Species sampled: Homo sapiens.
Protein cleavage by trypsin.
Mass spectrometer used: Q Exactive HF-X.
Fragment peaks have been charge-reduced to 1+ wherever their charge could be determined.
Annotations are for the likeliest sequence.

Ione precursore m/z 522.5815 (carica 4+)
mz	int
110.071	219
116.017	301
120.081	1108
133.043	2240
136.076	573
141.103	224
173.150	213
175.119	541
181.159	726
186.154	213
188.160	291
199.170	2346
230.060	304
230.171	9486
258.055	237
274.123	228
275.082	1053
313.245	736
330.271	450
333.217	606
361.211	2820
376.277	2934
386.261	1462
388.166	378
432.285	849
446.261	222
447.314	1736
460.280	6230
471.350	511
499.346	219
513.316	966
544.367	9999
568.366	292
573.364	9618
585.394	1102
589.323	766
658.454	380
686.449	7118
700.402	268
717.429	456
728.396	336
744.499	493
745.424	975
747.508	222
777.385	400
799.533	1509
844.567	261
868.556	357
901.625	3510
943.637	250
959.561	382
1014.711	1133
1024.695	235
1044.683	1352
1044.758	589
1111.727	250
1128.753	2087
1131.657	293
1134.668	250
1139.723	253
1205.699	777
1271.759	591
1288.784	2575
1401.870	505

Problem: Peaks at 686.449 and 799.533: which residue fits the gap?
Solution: Measured gap 113.084 versus residue mass 113.084: a match to leucine or isoleucine (L/I).

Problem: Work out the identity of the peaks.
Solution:
* 376.277 = y1 +K[TMT6plex]
* 447.314 = y2 +A
* 544.367 = y3 +P
* 901.625 = y4 +K[TMT6plex]
* 1014.711 = y5 +L
* 1128.753 = y6 +N
* 1288.784 = y7 +C[Carbamidomethyl]
* 1401.870 = y8 +L
* 361.211 = b1 +[TMT6plex]-M
* 460.280 = b2 +V
* 573.364 = b3 +I
* 686.449 = b4 +L
* 799.533 = b5 +L
* 959.561 = b6 +C[Carbamidomethyl]
* 499.346 = y5-NH3²⁺
* 1111.727 = y6-NH3
* 1271.759 = y7-NH3
* 333.217 = a1
* 432.285 = a2
* 658.454 = a4
* 274.123 = internal LC[Carbamidomethyl]
* 275.082 = internal C[Carbamidomethyl]N
* 388.166 = internal LC[Carbamidomethyl]N
* 471.350 = internal LK[TMT6plex]
* 585.394 = internal NLK[TMT6plex]
* 745.424 = internal C[Carbamidomethyl]NLK[TMT6plex]
* 133.043 = Imm-C(cam)
* 230.171 = intact tag

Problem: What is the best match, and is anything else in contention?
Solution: {"[TMT6plex]-MVILLC[Carbamidomethyl]NLK[TMT6plex]PAK[TMT6plex]": "confident, 99%"}

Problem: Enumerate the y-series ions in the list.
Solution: y1, y2, y3, y4, y5, y6, y7 and y8.

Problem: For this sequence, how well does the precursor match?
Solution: A theoretical m/z of 522.5818 puts the error at -0.5 ppm.

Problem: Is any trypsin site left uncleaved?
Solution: None present.